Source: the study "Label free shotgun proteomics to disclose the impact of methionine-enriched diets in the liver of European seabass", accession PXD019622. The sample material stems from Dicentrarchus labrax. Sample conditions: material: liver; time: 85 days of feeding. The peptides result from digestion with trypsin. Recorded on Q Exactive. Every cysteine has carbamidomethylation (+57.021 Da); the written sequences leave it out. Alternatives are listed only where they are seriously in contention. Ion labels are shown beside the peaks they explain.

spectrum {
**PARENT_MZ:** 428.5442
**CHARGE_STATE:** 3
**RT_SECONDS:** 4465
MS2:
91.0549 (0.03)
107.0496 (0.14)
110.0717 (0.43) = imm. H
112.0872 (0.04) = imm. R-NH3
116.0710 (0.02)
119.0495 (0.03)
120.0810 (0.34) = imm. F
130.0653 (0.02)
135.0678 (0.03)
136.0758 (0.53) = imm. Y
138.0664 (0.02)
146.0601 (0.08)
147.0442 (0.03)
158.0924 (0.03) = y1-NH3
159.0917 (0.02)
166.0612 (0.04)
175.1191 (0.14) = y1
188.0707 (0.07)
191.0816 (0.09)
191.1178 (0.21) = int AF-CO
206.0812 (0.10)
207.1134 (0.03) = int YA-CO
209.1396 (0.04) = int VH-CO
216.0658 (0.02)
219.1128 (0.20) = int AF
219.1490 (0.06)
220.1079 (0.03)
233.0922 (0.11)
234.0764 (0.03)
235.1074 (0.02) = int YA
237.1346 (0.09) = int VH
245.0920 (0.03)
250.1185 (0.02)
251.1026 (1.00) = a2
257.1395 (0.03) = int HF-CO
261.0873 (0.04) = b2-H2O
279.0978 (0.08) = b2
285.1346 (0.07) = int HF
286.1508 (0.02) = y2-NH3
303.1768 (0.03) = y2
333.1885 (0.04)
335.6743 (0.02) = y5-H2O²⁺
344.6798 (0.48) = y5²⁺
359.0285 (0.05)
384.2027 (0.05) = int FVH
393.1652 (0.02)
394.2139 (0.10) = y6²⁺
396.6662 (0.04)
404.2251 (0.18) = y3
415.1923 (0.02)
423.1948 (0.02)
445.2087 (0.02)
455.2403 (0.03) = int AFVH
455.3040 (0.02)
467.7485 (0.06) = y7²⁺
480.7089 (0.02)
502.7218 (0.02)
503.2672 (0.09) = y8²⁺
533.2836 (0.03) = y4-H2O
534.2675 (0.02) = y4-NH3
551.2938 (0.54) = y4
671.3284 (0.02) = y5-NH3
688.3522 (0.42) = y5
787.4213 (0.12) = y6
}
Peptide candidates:
1. DYAFVHFTQR	99%
PTMs: none | Theoretical neutral mass: 1282.6095 Da | Intensity explained: 81% | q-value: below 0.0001 | Species: Dicentrarchus labrax | Measured neutral mass: 1282.611 Da | Residues whose order the peaks leave open: D1-Y2